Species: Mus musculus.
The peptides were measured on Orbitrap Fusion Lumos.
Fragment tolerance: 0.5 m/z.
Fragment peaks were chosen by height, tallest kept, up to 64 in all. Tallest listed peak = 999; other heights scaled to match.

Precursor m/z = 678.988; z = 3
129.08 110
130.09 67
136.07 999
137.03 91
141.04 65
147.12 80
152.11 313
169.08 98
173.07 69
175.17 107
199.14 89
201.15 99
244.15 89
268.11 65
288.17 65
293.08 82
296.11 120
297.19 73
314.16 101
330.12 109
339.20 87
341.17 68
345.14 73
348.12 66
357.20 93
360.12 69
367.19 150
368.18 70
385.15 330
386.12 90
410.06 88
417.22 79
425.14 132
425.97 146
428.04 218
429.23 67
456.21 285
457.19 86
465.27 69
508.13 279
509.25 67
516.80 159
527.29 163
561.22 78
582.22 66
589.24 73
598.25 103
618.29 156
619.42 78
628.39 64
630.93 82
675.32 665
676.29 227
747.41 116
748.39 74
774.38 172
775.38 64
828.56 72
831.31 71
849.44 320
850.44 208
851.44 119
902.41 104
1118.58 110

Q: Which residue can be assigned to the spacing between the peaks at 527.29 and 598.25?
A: Subtraction gives 70.96, which matches the residue mass of alanine (A) (71.04).

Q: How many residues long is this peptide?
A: 23 residues long.

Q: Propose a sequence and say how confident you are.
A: [-17.0265]-QTTAAAAATFSEQVGGGSGGAGR
Certainty: 0.99

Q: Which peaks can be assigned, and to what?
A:
| m/z | ion |
|---|---|
| 175.17 | y(1) |
| 152.11 | y(3)++ |
| 360.12 | y(4) |
| 417.22 | y(5) |
| 561.22 | y(7) |
| 618.29 | y(8) |
| 675.32 | y(9) |
| 774.38 | y(10) |
| 1118.58 | y(13) |
| 314.16 | b(3) |
| 385.15 | b(4) |
| 456.21 | b(5) |
| 527.29 | b(6) |
| 598.25 | b(7) |
| 296.11 | b(3)-H2O |
| 367.19 | b(4)-H2O |
| 357.20 | a(4) |
| 902.41 | y(11) or b(21)++ |
| 386.12 | b(4) isotope |
| 457.19 | b(5) isotope |
| 619.42 | y(8) isotope |
| 676.29 | y(9) isotope |
| 775.38 | y(10) isotope |

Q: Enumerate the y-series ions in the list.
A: y1, y3, y4, y5, y7, y8, y9, y10 and y13.

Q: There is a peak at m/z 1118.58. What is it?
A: m/z 1118.58 is labelled y(13), which refers to the last 13 residues (SEQVGGGSGGAGR), charge 1+.

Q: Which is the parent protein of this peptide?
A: Synapsin-1 (Syn1, O88935), residues 86 to 108.

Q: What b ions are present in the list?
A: b3, b4, b5, b6 and b7.